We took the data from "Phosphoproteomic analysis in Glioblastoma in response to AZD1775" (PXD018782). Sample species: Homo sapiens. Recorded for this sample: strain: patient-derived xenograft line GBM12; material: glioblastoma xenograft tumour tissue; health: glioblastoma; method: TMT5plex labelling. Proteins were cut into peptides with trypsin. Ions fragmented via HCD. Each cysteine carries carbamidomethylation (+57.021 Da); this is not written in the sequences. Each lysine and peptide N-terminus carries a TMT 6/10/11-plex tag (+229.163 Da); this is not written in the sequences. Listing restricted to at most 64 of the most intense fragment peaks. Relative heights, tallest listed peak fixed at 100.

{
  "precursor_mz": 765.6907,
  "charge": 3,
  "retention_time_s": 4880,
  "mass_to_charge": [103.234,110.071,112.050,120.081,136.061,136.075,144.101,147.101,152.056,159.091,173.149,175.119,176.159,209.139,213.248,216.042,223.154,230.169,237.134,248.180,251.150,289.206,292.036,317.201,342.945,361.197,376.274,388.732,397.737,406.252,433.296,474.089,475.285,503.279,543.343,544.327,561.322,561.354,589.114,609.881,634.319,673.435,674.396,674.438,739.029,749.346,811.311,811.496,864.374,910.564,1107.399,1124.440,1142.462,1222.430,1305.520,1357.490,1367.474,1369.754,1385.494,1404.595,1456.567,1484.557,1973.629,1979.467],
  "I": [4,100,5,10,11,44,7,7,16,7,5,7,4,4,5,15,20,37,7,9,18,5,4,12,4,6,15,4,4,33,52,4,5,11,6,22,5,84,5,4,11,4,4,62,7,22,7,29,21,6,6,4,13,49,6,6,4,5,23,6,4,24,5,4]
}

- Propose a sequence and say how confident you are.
  SWMDDY[Phospho]DYVHLQGK 95%

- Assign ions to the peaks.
  imm. H at 110.07, imm. Y at 136.08, imm. W at 159.09, int(VH-CO) at 209.14, imm. Y(ph) at 216.04, int(HL-CO) at 223.15, cleaved tag at 230.17, int(VH) at 237.13, int(HL) at 251.15, a1 at 289.21, b1 at 317.20, y1 at 376.27, y5-NH3++ at 397.74, y5++ at 406.25, y2 at 433.30, int(DDY[Phospho]) at 474.09, a2 at 475.29, b2 at 503.28, y3-H2O at 543.34, y3-NH3 at 544.33, y3 at 561.35, int(DDY[Phospho]D) at 589.11, b3 at 634.32, y4 at 674.44, b4 at 749.35, b10++ at 811.31, y5 at 811.50, b5 at 864.37, y6 at 910.56, b6 at 1107.40, b7 at 1222.43, a8 at 1357.49, b8-H2O at 1367.47, b8 at 1385.49, a9 at 1456.57, b9 at 1484.56

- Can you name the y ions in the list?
  y1, y2, y3, y4, y5 and y6.

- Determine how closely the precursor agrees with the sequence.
  A theoretical m/z of 765.6901 puts the error at +0.8 ppm.

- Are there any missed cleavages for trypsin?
  Zero.

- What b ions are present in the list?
  b1, b2, b3, b4, b5, b6, b7, b8, b9 and b10.